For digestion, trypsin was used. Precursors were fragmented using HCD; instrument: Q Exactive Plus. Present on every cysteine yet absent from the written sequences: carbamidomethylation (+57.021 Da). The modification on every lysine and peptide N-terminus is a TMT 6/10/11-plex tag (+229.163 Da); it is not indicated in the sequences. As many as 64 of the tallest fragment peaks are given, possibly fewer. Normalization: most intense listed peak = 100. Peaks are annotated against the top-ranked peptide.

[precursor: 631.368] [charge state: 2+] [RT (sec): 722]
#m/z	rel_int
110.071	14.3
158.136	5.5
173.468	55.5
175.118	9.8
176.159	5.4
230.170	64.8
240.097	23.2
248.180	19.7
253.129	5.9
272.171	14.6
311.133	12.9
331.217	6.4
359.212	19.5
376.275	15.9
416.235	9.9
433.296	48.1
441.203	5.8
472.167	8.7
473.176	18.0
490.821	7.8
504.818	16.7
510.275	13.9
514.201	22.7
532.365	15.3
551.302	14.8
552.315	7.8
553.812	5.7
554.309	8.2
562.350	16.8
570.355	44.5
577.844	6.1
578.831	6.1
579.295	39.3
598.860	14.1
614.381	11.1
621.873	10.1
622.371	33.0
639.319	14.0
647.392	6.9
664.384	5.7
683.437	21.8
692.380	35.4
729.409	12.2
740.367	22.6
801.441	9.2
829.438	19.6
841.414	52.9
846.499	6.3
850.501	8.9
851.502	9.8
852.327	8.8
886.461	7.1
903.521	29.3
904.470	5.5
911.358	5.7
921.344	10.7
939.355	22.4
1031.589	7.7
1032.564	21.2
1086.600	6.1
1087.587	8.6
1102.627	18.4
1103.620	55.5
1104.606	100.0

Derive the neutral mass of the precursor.
1260.721 Da; that is (m/z − 1.00728) times 2.

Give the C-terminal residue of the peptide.
Residue: lysine (K).

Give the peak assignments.
y1 +K = 376.275; y2 +G = 433.296; y3 +H = 570.355; y4 +L = 683.437; y5 +Y = 846.499; y6 +G = 903.521; b1 +E = 359.212; b2 +G = 416.235; b3 +Y = 579.295; b4 +L = 692.380; b5 +H = 829.438; b6 +G = 886.461; a1 = 331.217; a3 = 551.302; a4 = 664.384; a5 = 801.441; H immonium = 110.071; intact tag = 230.170

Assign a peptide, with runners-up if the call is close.
EGYLHGK
Certainty: 99%

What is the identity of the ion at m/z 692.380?
m/z: 692.380 | Ion: b4 | Description: the first 4 residues (EGYL), charge 1+

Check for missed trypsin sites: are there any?
No missed cleavages.